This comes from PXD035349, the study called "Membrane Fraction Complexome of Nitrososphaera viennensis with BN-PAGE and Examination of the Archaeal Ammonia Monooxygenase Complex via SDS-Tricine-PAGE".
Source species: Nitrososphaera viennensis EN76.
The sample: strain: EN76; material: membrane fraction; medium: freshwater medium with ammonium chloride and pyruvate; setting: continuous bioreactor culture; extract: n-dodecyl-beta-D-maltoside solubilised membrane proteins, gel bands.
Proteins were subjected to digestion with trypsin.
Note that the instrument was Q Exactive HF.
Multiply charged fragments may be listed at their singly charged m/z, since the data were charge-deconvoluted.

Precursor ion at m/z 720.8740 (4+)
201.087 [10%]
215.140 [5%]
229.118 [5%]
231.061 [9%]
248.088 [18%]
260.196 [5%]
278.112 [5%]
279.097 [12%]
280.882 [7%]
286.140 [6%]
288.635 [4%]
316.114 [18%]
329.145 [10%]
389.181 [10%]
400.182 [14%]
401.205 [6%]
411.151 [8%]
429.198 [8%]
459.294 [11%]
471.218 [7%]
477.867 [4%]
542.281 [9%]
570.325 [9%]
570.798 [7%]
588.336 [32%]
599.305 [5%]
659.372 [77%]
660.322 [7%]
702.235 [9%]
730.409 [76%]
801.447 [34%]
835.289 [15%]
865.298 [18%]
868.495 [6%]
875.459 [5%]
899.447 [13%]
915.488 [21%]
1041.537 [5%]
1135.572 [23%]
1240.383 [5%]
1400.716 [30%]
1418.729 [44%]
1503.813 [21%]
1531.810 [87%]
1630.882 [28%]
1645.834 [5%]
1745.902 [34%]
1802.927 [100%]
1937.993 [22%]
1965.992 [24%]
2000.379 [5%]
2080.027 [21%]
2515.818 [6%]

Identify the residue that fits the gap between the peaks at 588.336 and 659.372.
gap=71.036; residue=alanine (A); residue mass=71.037

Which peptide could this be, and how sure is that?
AEDLLNKDVHPSVIVDGYNAAAEQALK
Confidence: very high

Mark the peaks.
260.196 is y2 +LK; 459.294 is y4 +QA; 588.336 is y5 +E; 659.372 is y6 +A; 730.409 is y7 +A; 801.447 is y8 +A; 915.488 is y9 +N; 201.087 is b2 +AE; 316.114 is b3 +D; 429.198 is b4 +L; 542.281 is b5 +L; 899.447 is b8 +NKD; 1135.572 is b10 +VH; 1418.729 is b13 +PSV; 1531.810 is b14 +I; 1630.882 is b15 +V; 1745.902 is b16 +D; 1802.927 is b17 +G; 1965.992 is b18 +Y; 2080.027 is b19 +N; 570.325 is y5-H2O; 1400.716 is b13-H2O; 401.205 is a4; 1503.813 is a14; 1937.993 is a18; 229.118 is DL internal; 278.112 is YN internal; 329.145 is AEQ internal; 400.182 is AAEQ internal

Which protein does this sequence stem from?
Archaeal thermosome (ths5, A0A060HJE7), residues 115 to 141.

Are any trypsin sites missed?
Missed after K7; count 1.

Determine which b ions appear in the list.
b2, b3, b4, b5, b8, b10, b13, b14, b15, b16, b17, b18 and b19.

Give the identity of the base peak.
m/z 1802.927: b17, the first 17 residues (AEDLLNKDVHPSVIVDG), charge 1+.